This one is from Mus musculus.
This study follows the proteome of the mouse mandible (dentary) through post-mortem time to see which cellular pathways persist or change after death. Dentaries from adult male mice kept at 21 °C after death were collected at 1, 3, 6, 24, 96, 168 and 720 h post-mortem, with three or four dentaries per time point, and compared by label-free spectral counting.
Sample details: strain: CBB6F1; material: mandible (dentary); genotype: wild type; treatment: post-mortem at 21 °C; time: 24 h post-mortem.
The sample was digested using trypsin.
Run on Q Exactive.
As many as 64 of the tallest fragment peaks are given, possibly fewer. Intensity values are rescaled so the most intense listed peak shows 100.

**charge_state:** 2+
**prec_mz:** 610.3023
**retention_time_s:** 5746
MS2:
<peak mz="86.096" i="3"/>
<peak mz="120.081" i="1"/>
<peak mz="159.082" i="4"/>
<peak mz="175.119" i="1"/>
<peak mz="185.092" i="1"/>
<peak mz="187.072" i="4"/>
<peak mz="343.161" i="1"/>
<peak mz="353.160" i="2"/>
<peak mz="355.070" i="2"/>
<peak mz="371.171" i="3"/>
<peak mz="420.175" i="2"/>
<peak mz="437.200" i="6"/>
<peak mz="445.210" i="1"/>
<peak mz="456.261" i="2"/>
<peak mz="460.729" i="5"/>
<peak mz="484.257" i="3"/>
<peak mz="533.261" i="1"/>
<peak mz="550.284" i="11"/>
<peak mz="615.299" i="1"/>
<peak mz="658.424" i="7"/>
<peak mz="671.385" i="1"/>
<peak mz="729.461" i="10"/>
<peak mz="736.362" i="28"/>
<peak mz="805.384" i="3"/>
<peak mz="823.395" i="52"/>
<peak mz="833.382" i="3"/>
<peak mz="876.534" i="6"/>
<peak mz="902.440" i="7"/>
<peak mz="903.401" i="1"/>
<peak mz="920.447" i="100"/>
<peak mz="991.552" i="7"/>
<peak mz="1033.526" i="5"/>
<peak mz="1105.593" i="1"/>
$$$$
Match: GELPSWIMMR
Estimated probability: 99%
Formula: C54H86N14O14S2
Precursor error: +0.9 ppm
Bonds covered: 7 of 9
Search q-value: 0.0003
Organism: Mus musculus
Cleavage: one end was not made by the enzyme
Matched peaks: [(86.096, "Imm-L/I"), (175.119, "y1"), (185.092, "int(PS)"), (187.072, "b2"), (353.160, "int(PSW-H2O)"), (371.171, "int(PSW)"), (420.175, "y3-NH3"), (437.200, "y3"), (460.729, "y7++"), (484.257, "int(LPSW)"), (533.261, "y4-NH3"), (550.284, "y4"), (615.299, "int(PSWIM)"), (736.362, "y5"), (805.384, "y6-H2O"), (823.395, "y6"), (902.440, "y7-H2O"), (920.447, "y7"), (1033.526, "y8")]